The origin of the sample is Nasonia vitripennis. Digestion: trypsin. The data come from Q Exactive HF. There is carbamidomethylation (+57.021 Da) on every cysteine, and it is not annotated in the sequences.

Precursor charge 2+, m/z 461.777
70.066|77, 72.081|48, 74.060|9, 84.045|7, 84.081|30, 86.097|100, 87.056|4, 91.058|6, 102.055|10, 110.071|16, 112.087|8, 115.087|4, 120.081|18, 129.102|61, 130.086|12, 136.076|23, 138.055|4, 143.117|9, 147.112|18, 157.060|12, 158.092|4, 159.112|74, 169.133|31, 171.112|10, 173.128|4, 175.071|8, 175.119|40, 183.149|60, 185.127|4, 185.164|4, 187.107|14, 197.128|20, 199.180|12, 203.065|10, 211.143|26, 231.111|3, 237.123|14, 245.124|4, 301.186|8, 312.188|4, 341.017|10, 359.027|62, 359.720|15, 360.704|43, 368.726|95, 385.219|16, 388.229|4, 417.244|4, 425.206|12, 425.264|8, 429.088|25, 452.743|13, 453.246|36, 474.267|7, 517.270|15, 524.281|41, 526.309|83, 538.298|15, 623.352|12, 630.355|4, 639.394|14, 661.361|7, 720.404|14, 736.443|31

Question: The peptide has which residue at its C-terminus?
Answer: Arginine, symbol R.

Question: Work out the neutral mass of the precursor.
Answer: Result 921.539 Da; calc: (m/z − 1.00728) × 2.

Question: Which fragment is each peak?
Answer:
y_1	175.12
y_3	425.26
y_4	526.31
y_5	639.39
y_6	736.44
y_6++	368.73
b_2	187.11
y_1-NH3	158.09
y_6-H2O++	359.72
a_2	159.11
internal-VP-CO	169.13
internal-PI-CO	183.15
internal-VP	197.13
internal-PI	211.14
immonium P	70.07
immonium V	72.08
immonium T	74.06
immonium L/I	86.10
immonium H	110.07
immonium R-NH3	112.09

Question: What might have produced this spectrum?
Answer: SVPITLHR (0.99)

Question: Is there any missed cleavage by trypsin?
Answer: Zero missed sites.